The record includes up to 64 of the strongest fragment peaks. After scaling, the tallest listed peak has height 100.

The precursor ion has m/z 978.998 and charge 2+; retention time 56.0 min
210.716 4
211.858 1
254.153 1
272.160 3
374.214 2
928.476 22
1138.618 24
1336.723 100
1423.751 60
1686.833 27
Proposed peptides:
1. AVTMMSPTPLPLSAADAQR, 0.90
Chemical formula: C83H141N23O27S2 | Calculated mass: 1955.9809 Da | Intensity explained: 87%
Annotated peaks: 254.153 b3-18; 272.160 b3; 374.214 y3; 928.476 y9; 1138.618 y11; 1336.723 y13; 1423.751 y14

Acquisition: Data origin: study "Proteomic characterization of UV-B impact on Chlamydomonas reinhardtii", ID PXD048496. Organism: Chlamydomonas reinhardtii. Conditions of this sample: material: cells, membrane-enriched pellet; treatment: control (UV-B blocked); time: 16 h; medium: High Salt Medium. Protease used: trypsin. The mass spectrometer used for acquisition was Q Exactive HF.